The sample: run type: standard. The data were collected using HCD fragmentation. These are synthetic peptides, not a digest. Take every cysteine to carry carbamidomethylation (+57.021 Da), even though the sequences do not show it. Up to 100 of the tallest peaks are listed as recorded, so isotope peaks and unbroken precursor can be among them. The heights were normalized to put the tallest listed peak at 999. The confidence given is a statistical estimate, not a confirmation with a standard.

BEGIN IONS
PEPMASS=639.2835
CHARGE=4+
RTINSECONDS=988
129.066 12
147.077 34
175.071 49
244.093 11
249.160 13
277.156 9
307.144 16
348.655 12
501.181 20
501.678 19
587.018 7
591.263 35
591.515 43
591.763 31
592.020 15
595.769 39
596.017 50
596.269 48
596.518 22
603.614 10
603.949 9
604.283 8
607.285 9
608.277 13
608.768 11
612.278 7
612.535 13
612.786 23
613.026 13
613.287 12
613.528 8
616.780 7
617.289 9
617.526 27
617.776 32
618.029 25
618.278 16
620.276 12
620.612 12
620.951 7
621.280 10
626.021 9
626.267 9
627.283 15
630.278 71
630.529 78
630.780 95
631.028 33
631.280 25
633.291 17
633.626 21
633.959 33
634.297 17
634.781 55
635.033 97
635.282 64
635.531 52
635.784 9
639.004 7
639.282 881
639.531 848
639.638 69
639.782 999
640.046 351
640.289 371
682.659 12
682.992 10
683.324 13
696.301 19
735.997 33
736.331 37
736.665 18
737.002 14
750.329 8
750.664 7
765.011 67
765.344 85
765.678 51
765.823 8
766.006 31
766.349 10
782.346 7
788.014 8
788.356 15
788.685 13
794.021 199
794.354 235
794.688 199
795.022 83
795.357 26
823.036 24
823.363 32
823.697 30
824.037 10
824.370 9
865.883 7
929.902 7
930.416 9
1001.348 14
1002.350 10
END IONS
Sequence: SSSSCEVHERTHFGEKPYECK (near certain, 99%)
Error: +1.4 ppm
Peak labels:
ion	m/z
y_2	307.144
y_5	696.301
y_5 2+	348.655
y_16 3+	682.659
y_17 3+	735.997
y_18 3+	765.011
y_19 3+	794.021
y_19 4+	595.769
y_20 3+	823.036
y_20 4+	617.526
b_2	175.071
b_16 2+	929.902
b_16 3+	620.276
b_3-H2O	244.093
a_2	147.077
prec-H2O 4+	634.781
prec-NH3 4+	635.033
prec 4+	639.282
y_19 4+ M+1	596.017
y_19 4+ M+2	596.269
y_19 4+ M+3	596.518
y_20 4+ M+1	617.776
y_20 4+ M+2	618.029
y_20 4+ M+3	618.278
b_16 3+ M+1	620.612
b_16 3+ M+2	620.951
b_16 3+ M+3	621.280
prec-NH3 4+ M+1	635.282
prec-NH3 4+ M+2	635.531
prec-NH3 4+ M+3	635.784
prec 4+ M+1	639.531
prec 4+ M+2	639.782
y_16 3+ M+1	682.992
y_16 3+ M+2	683.324
y_17 3+ M+1	736.331
y_17 3+ M+2	736.665
y_17 3+ M+3	737.002
y_18 3+ M+1	765.344
y_18 3+ M+2	765.678
y_18 3+ M+3	766.006
y_19 3+ M+1	794.354
y_19 3+ M+2	794.688
y_19 3+ M+3	795.022
y_20 3+ M+1	823.363
y_20 3+ M+2	823.697
y_20 3+ M+3	824.037